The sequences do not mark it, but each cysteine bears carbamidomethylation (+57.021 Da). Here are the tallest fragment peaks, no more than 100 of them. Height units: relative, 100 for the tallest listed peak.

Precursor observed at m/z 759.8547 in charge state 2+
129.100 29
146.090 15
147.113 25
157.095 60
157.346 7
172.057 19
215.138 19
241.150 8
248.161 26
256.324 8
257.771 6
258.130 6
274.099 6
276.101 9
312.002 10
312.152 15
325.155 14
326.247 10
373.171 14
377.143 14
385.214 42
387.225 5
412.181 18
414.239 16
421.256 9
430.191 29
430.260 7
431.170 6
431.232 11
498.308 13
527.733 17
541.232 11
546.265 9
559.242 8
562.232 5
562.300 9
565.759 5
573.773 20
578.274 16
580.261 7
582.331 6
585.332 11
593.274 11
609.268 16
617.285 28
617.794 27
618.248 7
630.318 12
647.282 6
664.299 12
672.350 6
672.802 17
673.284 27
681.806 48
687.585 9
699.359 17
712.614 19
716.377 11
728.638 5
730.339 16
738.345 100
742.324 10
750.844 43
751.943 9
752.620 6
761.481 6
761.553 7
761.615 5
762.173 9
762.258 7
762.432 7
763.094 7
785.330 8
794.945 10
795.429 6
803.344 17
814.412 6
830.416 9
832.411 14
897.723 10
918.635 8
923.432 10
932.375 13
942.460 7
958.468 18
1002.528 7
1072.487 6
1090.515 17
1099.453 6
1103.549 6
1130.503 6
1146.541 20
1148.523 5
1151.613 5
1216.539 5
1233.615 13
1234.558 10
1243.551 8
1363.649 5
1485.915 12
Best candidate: [+43.0058]-LESGMQNMSIHTK
Confidence in the match: fairly confident, 90%
Modifications: carbamylation on the N-terminus
Precursor error: -1.2 ppm
Matched intensity: 40%
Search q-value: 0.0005
Source protein: Keratin, type II cytoskeletal 8 (KRT8, P05787)
Order not fixed by the main ion series: none
Fragment annotation: a1 = 129.100, y1 = 147.113, b1 = 157.095, y2 = 248.161, int(SGM) = 276.101, b3 = 373.171, y3 = 385.214, b4-H2O = 412.181, b4 = 430.191, int(GMQN) = 431.170, y4 = 498.308, y10++ = 573.773, y5 = 585.332, y11++ = 617.285, y12-H2O++ = 672.802, y12++ = 681.806, y6-NH3 = 699.359, y6 = 716.377, prec-H2O++ = 750.844, b7-H2O = 785.330, b7 = 803.344, y7 = 830.416, y8 = 958.468, y9-NH3 = 1072.487, y10 = 1146.541, y11-NH3 = 1216.539

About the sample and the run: Organism(s): Homo sapiens. The sample: strain: HepaRG; material: differentiated HepaRG cells. Proteolysis: trypsin. Mass spectrometer: 6550 iFunnel Q-TOF LC/MS.